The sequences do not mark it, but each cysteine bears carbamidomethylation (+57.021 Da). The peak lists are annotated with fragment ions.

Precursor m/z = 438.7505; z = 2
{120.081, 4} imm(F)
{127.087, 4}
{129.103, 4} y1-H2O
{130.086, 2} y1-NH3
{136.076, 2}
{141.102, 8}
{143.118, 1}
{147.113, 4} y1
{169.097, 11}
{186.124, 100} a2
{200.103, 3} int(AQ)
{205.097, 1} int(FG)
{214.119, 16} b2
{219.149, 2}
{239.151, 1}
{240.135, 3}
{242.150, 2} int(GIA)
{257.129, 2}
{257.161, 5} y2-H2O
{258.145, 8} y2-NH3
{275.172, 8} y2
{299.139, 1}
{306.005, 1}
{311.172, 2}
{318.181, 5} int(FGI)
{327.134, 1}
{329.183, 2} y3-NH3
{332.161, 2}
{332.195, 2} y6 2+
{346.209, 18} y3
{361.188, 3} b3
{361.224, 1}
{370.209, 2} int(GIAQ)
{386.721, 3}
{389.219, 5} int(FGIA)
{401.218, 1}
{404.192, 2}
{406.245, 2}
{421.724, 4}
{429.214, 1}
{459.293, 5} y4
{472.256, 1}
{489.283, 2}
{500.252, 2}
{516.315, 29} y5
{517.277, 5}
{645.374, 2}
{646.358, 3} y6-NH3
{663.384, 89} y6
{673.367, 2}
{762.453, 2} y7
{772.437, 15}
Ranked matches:
1) NVFGIAQK (99%)
Formula: C40H65N11O11; Backbone bonds with an ion: 7 of 7; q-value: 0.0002; Source protein: Hydrogenase, group 3, VhuA subunit (cbdbA597, A0A916KM26); Position in protein: 128-135; Measured neutral mass: 875.486 Da; Order not shown by the fragments: none

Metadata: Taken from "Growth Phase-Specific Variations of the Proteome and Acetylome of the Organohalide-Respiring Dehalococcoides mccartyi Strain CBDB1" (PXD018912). The analysed material came from Dehalococcoides mccartyi CBDB1. Sample conditions: strain: CBDB1; material: cells; medium: carbonate-buffered synthetic medium with acetate, hydrogen and 1,2,3-trichlorobenzene. Enzymatic digestion was performed using trypsin.